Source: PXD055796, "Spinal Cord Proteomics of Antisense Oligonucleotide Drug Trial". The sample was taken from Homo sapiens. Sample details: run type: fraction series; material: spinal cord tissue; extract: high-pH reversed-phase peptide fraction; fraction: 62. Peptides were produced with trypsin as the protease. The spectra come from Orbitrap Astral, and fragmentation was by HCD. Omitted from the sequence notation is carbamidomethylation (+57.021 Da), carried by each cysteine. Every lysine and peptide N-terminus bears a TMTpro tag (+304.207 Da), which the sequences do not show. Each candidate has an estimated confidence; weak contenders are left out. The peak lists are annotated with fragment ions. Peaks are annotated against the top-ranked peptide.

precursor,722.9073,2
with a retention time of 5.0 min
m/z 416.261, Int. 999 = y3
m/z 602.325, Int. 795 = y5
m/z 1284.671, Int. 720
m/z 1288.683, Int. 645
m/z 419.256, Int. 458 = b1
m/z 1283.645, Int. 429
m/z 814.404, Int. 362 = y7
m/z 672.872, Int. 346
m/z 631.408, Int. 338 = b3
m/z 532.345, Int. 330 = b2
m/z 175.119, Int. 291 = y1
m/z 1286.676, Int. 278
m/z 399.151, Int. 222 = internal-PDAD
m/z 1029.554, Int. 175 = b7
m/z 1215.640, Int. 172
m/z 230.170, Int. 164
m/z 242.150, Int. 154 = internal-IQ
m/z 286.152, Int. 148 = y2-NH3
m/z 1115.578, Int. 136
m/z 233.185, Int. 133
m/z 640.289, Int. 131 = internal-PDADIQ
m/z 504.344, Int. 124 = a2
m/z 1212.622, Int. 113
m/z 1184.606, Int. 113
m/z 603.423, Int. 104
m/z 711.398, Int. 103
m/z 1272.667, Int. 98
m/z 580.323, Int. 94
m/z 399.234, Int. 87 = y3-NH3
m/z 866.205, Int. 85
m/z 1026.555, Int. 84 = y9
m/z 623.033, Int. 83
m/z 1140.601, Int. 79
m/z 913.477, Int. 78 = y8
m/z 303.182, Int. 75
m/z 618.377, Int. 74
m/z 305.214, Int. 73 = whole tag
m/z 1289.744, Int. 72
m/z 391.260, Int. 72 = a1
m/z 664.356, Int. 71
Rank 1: NLVPDADIQR
How sure: very strong, 99%
PTMs: only the fixed ones
Molecular formula: C56[13C]7H106N16[15N]2O20
Monoisotopic mass: 1443.8006 Da
Precursor mass error: -0.4 ppm
Intensity explained: 54%
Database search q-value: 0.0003
Species: Homo sapiens